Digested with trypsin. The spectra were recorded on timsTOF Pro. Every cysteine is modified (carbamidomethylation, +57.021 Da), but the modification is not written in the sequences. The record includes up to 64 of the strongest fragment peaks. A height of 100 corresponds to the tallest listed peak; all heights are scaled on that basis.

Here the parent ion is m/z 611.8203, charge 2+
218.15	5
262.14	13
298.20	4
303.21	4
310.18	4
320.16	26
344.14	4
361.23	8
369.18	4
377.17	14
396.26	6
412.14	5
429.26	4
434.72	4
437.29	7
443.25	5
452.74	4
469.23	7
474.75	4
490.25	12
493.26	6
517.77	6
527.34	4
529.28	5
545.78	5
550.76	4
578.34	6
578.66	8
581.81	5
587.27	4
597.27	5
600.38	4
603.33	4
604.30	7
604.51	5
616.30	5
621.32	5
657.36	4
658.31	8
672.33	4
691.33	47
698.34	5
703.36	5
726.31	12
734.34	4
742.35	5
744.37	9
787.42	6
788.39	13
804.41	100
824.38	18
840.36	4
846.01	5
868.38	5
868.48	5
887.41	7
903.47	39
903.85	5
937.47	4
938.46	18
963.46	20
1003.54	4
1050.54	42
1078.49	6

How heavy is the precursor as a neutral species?
A neutral mass of 1221.626 Da follows from (m/z − 1.00728) × 2.

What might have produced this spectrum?
TAFVLSNIDDK
Confidence: 99%

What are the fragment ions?
262.14: y2, 320.16: b3, 344.14: int. IDD, 377.17: y3, 490.25: y4, 587.27: y5-NH3, 604.30: y5, 691.33: y6, 804.41: y7, 903.47: y8, 1050.54: y9

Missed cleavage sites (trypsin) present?
No missed sites.

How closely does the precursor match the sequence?
With a calculated m/z of 611.8193, the error comes to +1.6 ppm.

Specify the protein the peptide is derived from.
UDP-N-acetylmuramoyl-L-alanyl-D-glutamate--2,6-diaminopimelate ligase (murE, A0A1M5FUH5), residues 231 to 241.